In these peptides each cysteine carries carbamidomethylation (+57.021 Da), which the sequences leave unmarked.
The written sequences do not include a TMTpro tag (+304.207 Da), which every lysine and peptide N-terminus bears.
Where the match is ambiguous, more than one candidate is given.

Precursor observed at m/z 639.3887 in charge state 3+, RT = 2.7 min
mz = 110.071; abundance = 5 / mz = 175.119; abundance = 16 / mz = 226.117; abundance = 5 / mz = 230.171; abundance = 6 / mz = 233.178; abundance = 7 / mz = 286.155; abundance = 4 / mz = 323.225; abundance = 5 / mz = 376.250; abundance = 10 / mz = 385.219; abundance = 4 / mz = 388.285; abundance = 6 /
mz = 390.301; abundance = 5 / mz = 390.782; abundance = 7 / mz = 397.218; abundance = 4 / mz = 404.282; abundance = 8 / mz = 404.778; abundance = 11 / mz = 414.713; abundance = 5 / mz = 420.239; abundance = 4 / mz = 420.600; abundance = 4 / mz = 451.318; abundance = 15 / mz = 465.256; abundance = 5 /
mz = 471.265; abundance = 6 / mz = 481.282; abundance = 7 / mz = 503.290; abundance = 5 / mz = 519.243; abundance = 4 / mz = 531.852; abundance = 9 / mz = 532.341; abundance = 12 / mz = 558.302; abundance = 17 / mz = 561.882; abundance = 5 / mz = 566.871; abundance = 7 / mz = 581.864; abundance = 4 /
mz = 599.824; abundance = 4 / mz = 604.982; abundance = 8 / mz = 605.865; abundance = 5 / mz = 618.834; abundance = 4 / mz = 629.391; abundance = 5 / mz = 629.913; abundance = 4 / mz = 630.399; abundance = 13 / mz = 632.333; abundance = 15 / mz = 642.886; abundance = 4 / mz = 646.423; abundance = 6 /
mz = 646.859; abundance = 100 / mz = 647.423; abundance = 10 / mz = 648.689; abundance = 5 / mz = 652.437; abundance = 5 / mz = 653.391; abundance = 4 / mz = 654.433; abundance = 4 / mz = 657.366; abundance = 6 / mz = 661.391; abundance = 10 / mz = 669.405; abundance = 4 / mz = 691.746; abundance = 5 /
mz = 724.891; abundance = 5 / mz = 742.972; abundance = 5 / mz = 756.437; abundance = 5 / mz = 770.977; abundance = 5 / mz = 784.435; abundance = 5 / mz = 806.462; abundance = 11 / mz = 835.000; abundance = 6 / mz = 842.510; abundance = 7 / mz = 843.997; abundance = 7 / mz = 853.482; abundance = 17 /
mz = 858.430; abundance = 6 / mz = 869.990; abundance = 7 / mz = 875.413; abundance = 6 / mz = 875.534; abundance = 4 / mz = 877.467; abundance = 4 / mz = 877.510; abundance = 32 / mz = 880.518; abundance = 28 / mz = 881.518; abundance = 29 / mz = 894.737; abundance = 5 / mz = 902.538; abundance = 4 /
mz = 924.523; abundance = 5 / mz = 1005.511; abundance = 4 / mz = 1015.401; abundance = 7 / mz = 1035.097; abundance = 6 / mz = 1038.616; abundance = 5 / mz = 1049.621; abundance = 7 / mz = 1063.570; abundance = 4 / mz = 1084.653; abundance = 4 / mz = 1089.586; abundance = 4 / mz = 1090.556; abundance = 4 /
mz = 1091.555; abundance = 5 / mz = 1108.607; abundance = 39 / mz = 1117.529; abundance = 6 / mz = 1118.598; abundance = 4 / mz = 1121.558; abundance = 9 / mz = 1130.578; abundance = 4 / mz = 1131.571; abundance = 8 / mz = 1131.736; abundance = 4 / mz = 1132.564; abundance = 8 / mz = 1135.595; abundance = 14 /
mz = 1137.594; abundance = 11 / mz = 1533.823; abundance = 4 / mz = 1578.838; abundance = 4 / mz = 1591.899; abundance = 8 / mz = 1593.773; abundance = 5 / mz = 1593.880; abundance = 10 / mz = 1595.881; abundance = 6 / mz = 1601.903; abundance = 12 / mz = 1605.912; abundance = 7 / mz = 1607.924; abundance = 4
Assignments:
| m/z | ion |
|---|---|
| 175.119 | y1 |
| 471.265 | y5 |
| 558.302 | y6 |
| 657.366 | y7 |
| 756.437 | y8 |
| 853.482 | y9 |
| 924.523 | y10 |
| 1108.607 | y12 |
| 376.250 | b1 |
| 404.778 | b2²⁺ |
| 532.341 | b5²⁺ |
| 630.399 | b7²⁺ |
| 397.218 | y4-NH3 |
Interpretation: AKPSAPVVSGPAAR
Confidence: 99%
Modified residues: only the fixed ones | Chemical formula: C73[13C]14H148N20[15N]4O23 | Precursor mass error: -3.0 ppm | Intensity explained: 19% | Cleavages seen: 9 of 13 | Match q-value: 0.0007

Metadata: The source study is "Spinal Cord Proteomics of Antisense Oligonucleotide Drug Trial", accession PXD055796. The sample was taken from Homo sapiens. Sample conditions: run type: fraction series; material: spinal cord tissue; extract: high-pH reversed-phase peptide fraction; fraction: 23. Digestion enzyme: trypsin. Fragmentation: HCD; instrument: Orbitrap Astral.